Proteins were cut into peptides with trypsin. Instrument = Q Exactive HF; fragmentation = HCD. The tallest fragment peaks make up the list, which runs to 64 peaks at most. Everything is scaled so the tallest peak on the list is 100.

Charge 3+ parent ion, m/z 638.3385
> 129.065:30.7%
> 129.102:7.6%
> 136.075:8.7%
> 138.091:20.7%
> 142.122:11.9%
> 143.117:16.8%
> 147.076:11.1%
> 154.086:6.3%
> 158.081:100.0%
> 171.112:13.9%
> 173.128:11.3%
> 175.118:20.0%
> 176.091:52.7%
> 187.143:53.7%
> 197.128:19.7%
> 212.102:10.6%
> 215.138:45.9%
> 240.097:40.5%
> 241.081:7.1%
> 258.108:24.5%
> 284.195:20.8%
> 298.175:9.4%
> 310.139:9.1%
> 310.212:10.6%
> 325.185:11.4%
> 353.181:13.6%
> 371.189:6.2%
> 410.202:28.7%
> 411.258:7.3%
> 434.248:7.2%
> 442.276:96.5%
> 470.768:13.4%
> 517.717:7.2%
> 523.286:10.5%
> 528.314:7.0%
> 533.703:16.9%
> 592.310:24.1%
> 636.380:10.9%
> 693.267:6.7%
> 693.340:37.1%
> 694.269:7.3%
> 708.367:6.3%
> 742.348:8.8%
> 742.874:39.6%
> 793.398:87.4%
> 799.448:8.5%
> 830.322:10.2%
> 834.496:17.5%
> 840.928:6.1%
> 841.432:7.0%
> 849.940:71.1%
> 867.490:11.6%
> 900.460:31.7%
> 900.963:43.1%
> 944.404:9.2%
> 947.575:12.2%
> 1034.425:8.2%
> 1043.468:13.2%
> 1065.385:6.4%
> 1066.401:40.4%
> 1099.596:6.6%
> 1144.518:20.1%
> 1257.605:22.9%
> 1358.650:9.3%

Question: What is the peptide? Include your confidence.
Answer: ITITVSDQDLNRDPAVR, probability 0.99

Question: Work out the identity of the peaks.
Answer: {"143.117": "AV-CO internal", "171.112": "AV internal", "175.118": "y1", "187.143": "a2", "197.128": "b2-H2O", "215.138": "b2", "310.212": "b3-H2O", "411.258": "b4-H2O", "442.276": "y4", "470.768": "y8 2+", "592.310": "y10 2+", "693.340": "y12 2+", "742.874": "y13 2+", "793.398": "y14 2+", "840.928": "y15-H2O 2+", "841.432": "b8-NH3", "849.940": "y15 2+", "900.460": "y16 2+", "900.963": "y16 2+ iso1"}

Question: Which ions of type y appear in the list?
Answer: y1, y4, y8, y10, y12, y13, y14, y15 and y16.

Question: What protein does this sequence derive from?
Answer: Uncharacterized protein (NVIE_016740, A0A060HS03), residues 729 to 745.